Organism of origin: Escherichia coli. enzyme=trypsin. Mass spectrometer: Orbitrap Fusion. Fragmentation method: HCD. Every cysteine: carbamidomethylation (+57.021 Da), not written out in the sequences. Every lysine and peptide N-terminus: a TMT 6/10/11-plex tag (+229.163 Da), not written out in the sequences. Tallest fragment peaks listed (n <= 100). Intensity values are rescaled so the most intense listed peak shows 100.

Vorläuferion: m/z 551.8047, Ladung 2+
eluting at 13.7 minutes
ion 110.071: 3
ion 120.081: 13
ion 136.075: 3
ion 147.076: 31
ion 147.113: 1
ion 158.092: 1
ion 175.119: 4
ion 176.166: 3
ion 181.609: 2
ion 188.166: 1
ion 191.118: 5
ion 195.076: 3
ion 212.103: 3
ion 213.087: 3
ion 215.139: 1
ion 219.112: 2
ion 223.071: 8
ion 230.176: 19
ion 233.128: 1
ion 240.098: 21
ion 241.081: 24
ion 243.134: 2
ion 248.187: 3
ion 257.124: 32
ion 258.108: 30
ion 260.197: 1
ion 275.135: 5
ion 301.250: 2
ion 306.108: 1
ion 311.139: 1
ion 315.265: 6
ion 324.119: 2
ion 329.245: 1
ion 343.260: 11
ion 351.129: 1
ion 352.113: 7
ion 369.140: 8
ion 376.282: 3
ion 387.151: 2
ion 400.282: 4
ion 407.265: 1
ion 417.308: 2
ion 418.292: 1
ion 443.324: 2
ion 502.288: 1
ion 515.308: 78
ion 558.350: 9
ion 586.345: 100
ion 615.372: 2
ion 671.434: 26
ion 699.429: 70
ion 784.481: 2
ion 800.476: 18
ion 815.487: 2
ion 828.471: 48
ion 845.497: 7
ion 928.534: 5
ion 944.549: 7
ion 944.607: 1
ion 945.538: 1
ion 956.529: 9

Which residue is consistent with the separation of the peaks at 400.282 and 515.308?
Between the peaks lies a gap of 115.026, matching aspartate (D), for which the residue mass is 115.027.

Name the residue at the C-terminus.
Glutamine (Q)

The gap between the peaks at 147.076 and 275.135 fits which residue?
Delta = 128.059; match: glutamine (Q) (residue mass 128.059).

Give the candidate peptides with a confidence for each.
- IGDALEQQ, 99%

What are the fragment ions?
147.08 = y1; 215.14 = LE-CO internal; 243.13 = LE internal; 257.12 = y2-H2O; 258.11 = y2-NH3; 275.14 = y2; 315.27 = a1; 343.26 = b1; 387.15 = y3-NH3; 400.28 = b2; 515.31 = b3; 558.35 = a4; 586.35 = b4; 671.43 = a5; 699.43 = b5; 800.48 = a6; 828.47 = b6; 928.53 = a7; 956.53 = b7

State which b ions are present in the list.
b1, b2, b3, b4, b5, b6 and b7.